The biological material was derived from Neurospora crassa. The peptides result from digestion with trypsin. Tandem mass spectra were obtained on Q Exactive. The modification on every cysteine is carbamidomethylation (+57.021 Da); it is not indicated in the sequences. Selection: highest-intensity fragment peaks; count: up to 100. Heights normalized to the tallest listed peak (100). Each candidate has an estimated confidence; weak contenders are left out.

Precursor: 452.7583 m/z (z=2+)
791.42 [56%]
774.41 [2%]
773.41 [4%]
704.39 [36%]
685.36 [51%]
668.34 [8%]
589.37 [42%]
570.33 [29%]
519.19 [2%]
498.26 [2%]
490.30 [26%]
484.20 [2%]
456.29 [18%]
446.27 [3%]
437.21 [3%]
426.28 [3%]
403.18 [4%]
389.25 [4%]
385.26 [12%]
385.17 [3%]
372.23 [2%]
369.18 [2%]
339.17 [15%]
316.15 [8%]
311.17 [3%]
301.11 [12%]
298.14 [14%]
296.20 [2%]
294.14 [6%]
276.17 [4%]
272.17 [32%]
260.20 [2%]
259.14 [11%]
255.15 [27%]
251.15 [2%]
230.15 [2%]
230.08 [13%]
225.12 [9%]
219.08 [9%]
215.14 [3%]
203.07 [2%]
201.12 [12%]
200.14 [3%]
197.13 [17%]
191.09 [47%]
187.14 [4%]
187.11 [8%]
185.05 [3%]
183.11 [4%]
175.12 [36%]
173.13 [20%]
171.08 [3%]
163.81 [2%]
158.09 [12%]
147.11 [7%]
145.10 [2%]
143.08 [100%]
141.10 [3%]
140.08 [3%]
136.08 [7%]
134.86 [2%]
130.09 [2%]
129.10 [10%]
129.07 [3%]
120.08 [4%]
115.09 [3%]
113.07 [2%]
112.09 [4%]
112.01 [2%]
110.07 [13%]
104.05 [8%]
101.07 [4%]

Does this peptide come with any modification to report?
No, none.

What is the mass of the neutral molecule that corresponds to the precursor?
Result 903.502 Da; calc: (m/z − 1.00728) × 2.

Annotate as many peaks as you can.
- 175.12: y1 +R
- 276.17: y2 +T
- 389.25: y3 +I
- 490.30: y4 +T
- 589.37: y5 +V
- 704.39: y6 +D
- 791.42: y7 +S
- 201.12: b2 +IS
- 316.15: b3 +D
- 158.09: y1-NH3
- 259.14: y2-NH3
- 372.23: y3-NH3
- 773.41: y7-H2O
- 774.41: y7-NH3
- 183.11: b2-H2O
- 298.14: b3-H2O
- 498.26: b5-H2O
- 173.13: a2
- 403.18: SDVT internal
- 112.09: imm. R-NH3

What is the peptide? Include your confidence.
ISDVTITR - high, 99%

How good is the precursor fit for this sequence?
The m/z should be 452.7585 in theory, so the error is -0.6 ppm.

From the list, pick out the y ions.
y1, y2, y3, y4, y5, y6 and y7.

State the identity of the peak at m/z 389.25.
The peak at m/z 389.25 is the ion y3, which here means the last 3 residues (ITR), charge 1+.